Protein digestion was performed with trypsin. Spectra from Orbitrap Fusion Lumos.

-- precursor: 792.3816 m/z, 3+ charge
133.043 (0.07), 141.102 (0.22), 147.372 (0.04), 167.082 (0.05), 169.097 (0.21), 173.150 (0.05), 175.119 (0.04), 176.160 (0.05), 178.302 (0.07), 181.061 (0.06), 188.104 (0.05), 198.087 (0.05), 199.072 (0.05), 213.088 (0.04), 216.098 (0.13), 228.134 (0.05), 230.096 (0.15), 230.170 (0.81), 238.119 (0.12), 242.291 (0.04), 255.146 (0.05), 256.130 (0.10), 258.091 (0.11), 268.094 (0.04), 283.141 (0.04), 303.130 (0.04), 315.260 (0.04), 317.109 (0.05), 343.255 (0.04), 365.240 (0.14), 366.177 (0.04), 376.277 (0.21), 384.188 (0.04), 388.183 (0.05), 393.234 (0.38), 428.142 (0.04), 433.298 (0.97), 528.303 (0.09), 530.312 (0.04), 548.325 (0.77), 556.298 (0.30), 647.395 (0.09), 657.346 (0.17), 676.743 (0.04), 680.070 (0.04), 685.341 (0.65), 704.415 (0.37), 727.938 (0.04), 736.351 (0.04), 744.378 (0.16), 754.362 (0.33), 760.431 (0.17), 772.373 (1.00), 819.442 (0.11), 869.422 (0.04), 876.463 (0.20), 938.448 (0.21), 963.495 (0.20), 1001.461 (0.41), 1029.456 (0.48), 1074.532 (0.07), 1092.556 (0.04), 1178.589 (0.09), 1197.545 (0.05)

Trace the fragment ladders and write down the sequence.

Precursor m/z = 792.3816, charge = 3+, neutral mass = 2374.123 Da.

y ladder (C-terminus first), start = water + proton (19.018):
y1 376.277: +357.259 = K(+229.16)
y2 433.298: +57.021 = G
y3 548.325: +115.027 = D
y4 647.395: +99.070 = V
y5 704.415: +57.020 = G
y6 819.442: +115.027 = D
y7 876.463: +57.021 = G
y8 963.495: +87.032 = S
y10 1178.589: +215.094 = maybe N + T, or Q + S; order not shown
MH+ - last y ion: 1196.54 = residues not identified by this step

Starting from a proton (1.007), the b series reads from the N-terminus:
b1 393.234: +392.227 = Y with the terminal +229.16
b2 556.298: +163.064 = Y
b3 685.341: +129.043 = E
b4 772.373: +87.032 = S
b5 869.422: +97.049 = P
b6 1029.456: +160.034 = C(+57.02)
b8 1197.545: +168.089 = maybe A + P; order not shown

Putting the steps together: [+229.1629]-YYESPC[+57.0215][168.089 Da][215.094 Da]SGDGVDGK[+229.1629]. This is not a full sequence.

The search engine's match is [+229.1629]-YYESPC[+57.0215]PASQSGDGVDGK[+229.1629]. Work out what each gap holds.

The gap of 168.089 is PA, calculated 168.090.
The gap of 215.094 is SQ, calculated 215.091.
Its calculated mass is 2374.115 Da, and the precursor gives 2374.123.

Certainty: 99%
Explained peaks: 376.277 = y1+; 433.298 = y2+; 548.325 = y3+; 647.395 = y4+; 704.415 = y5+; 819.442 = y6+; 876.463 = y7+; 963.495 = y8+; 1178.589 = y10+; 393.234 = b1+; 556.298 = b2+; 685.341 = b3+; 772.373 = b4+; 869.422 = b5+; 1029.456 = b6+; 1197.545 = b8+; 530.312 = y3-H2O+; 1074.532 = y9-NH3+; 754.362 = b4-H2O+; 365.240 = a1+; 528.303 = a2+; 657.346 = a3+; 744.378 = a4+; 1001.461 = a6+; 141.102 = internal PA-CO; 169.097 = internal PA; 188.104 = internal SQ-CO; 198.087 = internal SQ-H2O; 216.098 = internal SQ; 230.096 = internal PC[+57.0215]-CO; 238.119 = internal PAS-H2O; 256.130 = internal PAS; 258.091 = internal PC[+57.0215]; 303.130 = internal SQS; 317.109 = internal SGDG; 384.188 = internal PASQ; 133.043 = immonium C(cam); 230.170 = tag ion